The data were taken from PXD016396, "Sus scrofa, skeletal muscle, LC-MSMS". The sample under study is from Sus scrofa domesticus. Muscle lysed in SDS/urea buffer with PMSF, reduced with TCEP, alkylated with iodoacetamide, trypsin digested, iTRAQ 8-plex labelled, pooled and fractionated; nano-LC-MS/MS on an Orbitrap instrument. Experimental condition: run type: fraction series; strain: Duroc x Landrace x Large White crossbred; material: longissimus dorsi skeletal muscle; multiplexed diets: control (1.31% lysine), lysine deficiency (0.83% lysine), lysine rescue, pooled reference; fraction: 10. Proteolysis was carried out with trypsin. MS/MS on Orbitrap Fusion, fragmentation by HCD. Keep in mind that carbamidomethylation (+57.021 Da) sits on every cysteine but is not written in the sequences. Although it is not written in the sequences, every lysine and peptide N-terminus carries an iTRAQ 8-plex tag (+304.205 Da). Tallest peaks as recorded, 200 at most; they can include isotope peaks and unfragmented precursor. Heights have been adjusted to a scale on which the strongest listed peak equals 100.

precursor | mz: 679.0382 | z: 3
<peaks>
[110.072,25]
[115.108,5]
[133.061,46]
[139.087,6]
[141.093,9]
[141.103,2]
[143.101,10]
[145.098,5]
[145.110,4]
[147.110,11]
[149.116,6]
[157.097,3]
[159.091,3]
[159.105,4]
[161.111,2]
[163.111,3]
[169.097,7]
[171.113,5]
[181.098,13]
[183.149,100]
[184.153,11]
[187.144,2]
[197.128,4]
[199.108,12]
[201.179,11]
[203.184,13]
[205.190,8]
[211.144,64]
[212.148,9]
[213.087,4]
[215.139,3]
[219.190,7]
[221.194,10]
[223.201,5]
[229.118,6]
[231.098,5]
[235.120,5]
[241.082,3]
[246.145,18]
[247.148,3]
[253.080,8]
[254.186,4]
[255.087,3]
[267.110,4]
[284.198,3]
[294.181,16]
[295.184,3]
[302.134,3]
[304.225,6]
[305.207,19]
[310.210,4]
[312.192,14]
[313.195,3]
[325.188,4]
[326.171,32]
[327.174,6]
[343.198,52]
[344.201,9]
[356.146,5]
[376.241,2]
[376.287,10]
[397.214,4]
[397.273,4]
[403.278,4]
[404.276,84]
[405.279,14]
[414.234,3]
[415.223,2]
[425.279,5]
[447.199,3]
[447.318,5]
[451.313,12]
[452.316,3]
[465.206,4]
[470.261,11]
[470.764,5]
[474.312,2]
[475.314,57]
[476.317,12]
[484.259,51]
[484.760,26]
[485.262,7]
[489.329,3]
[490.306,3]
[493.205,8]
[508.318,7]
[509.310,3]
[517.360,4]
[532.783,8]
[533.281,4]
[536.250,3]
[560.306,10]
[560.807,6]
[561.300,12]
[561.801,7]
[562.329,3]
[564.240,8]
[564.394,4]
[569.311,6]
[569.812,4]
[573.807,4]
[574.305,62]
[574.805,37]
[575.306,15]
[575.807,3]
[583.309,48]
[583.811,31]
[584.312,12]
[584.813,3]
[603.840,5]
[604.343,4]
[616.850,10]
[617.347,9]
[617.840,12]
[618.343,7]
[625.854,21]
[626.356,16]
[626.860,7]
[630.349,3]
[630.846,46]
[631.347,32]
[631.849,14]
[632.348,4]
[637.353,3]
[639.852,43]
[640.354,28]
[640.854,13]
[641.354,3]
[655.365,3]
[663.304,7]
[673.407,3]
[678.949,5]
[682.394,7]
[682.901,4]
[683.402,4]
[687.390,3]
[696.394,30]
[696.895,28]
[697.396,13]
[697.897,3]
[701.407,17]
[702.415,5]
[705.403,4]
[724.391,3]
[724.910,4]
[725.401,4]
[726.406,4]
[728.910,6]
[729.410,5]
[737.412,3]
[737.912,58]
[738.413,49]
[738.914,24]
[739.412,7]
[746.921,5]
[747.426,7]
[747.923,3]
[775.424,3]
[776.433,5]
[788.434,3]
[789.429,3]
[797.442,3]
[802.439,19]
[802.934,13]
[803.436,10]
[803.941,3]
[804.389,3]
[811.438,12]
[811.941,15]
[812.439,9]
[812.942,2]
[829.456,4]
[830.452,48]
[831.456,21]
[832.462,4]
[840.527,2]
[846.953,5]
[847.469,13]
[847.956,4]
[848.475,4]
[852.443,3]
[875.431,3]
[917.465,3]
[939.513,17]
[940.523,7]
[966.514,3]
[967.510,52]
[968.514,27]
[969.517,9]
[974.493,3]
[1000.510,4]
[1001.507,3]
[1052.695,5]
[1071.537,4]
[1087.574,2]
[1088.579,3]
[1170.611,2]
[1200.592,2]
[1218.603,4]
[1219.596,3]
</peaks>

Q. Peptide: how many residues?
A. Residues: 16.

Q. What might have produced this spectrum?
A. VAPEEHPTLLTEAPLN
Confidence in the match: almost certain

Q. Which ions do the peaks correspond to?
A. Imm-H = 110.072; reporter = 115.108; y(1) = 133.061; int AP-CO = 141.103; int AP = 169.097; int PT-CO = 171.113; int PT-H2O = 181.098; int PL-CO = 183.149; int PL-CO iso1 = 184.153; int TL-CO = 187.144; int TL-H2O = 197.128; int PT = 199.108; int PL = 211.144; int PL iso1 = 212.148; int TE-H2O = 213.087; int TL = 215.139; y(2)-NH3 = 229.118; int TE = 231.098; int HP = 235.120; y(2) = 246.145; y(2) iso1 = 247.148; int EH = 267.110; int PTL-H2O = 294.181; int PTL-H2O iso1 = 295.184; int TEA = 302.134; int PTL = 312.192; int PTL iso1 = 313.195; y(3)-H2O = 325.188; y(3)-NH3 = 326.171; y(3)-NH3 iso1 = 327.174; y(3) = 343.198; y(3) iso1 = 344.201; int PEE = 356.146; a(1) = 376.287; y(4)-NH3 = 397.214; b(1) = 404.276; b(1) iso1 = 405.279; y(4) = 414.234; a(2) = 447.318; int EHPT = 465.206; b(2) = 475.314; b(2) iso1 = 476.317; b(6) 2+ = 484.259; b(6) 2+ iso1 = 484.760; b(6) 2+ iso2 = 485.262; int PEEH = 493.205; b(7) 2+ = 532.783; b(7) 2+ iso1 = 533.281; b(8)-H2O 2+ = 574.305; b(8)-H2O 2+ iso1 = 574.805; b(8)-H2O 2+ iso2 = 575.306; b(8)-H2O 2+ iso3 = 575.807; b(8) 2+ = 583.309; b(8) 2+ iso1 = 583.811; b(8) 2+ iso2 = 584.312; b(8) 2+ iso3 = 584.813; b(9)-H2O 2+ = 630.846; b(9)-H2O 2+ iso1 = 631.347; b(9)-H2O 2+ iso2 = 631.849; b(9)-H2O 2+ iso3 = 632.348; b(9) 2+ = 639.852; b(9) 2+ iso1 = 640.354; b(9) 2+ iso2 = 640.854; b(9) 2+ iso3 = 641.354; int PTLLTE = 655.365; b(10)-H2O 2+ = 687.390; b(10) 2+ = 696.394; b(10) 2+ iso1 = 696.895; b(10) 2+ iso2 = 697.396; b(10) 2+ iso3 = 697.897; b(4) = 701.407; b(4) iso1 = 702.415; b(11)-H2O 2+ = 737.912; b(11)-H2O 2+ iso1 = 738.413; b(11)-H2O 2+ iso2 = 738.914; b(11)-H2O 2+ iso3 = 739.412; b(11) 2+ = 746.921; b(11) 2+ iso1 = 747.426; b(11) 2+ iso2 = 747.923; b(12)-H2O 2+ = 802.439; b(12)-H2O 2+ iso1 = 802.934; b(12)-H2O 2+ iso2 = 803.436; b(12)-H2O 2+ iso3 = 803.941; b(12) 2+ = 811.438; b(12) 2+ iso1 = 811.941; b(12) 2+ iso2 = 812.439; b(12) 2+ iso3 = 812.942; b(5) = 830.452; b(5) iso1 = 831.456; b(5) iso2 = 832.462; b(13) 2+ = 846.953; a(6) = 939.513; a(6) iso1 = 940.523; b(6) = 967.510; b(6) iso1 = 968.514; b(6) iso2 = 969.517

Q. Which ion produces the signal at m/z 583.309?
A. The identity of the m/z 583.309 peak is b(8) 2+: the first 8 residues (VAPEEHPT), charge 2+.